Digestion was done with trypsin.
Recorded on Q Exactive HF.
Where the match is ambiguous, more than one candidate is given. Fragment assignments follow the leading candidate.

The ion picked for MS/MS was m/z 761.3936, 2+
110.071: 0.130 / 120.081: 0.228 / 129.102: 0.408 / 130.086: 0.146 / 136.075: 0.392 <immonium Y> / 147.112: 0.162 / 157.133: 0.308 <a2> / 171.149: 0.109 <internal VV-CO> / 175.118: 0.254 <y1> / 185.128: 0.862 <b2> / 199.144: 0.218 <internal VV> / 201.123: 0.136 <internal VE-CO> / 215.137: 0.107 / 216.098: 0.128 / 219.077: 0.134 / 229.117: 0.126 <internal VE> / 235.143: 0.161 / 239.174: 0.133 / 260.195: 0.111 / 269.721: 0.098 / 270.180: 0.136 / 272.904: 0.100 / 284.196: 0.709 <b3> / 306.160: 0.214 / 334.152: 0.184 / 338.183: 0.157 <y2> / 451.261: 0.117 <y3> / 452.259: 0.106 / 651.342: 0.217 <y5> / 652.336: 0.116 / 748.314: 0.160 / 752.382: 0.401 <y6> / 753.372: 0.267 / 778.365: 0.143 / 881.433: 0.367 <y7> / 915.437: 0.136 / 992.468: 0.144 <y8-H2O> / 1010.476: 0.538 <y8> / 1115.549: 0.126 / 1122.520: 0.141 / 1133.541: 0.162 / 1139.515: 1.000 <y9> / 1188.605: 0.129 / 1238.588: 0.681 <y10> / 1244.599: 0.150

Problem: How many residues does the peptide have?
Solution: The peptide has 13 residues.

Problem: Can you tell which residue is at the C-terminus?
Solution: Arginine [R].

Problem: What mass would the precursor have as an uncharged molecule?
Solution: First m/z − 1.00728, then × 2: 1520.773 Da.

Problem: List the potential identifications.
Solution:
  ALVVEEETAELYR	confident

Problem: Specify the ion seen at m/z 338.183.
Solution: m/z 338.183 is y2: the last 2 residues (YR), charge 1+.

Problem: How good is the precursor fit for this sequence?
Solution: With a calculated m/z of 761.3934, the error comes to +0.3 ppm.